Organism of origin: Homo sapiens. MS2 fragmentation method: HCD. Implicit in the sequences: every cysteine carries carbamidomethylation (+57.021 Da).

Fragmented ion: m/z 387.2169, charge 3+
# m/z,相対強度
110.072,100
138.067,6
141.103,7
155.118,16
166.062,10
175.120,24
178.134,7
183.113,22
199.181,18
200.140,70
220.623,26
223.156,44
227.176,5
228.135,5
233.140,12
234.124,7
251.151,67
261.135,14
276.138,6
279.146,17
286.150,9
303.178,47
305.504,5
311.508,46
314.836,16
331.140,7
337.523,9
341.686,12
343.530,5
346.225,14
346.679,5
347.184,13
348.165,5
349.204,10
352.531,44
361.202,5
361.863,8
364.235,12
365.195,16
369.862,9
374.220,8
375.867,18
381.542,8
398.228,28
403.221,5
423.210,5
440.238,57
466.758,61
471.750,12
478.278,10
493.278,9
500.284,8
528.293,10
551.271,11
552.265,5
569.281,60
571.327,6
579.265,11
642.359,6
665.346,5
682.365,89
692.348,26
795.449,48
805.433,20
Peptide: NLHLIEHQR, 99%
Modifications: none | Formula: C50H82N18O14 | Calculated monoisotopic mass: 1158.6258 Da | Matched intensity: 70% | Bond coverage: 8 of 8 | Taxon: Homo sapiens | Precursor neutral mass: 1158.629 Da | Order taken from the database: none
Ions assigned: H immonium = 110.072, y5 = 682.365, a2 = 200.140, internal LH = 251.151, y7++ = 466.758, y4 = 569.281, y3 = 440.238, y6 = 795.449, y2 = 303.178, y7+++ = 311.508, internal LH-CO = 223.156, y6++ = 398.228, y3++ = 220.623, y1 = 175.120, internal LI-CO = 199.181, b3 = 365.195, b3-H2O = 347.184, internal LHL = 364.235, y5++ = 341.686, y4-H2O = 551.271, b4 = 478.278, y8+++ = 349.204, internal HLIE = 493.278, y2-NH3 = 286.150, prec-NH3+++ = 381.542, y4-H2O++ = 276.138, y3-NH3 = 423.210, internal LI = 227.176, b3-NH3 = 348.165, b2 = 228.135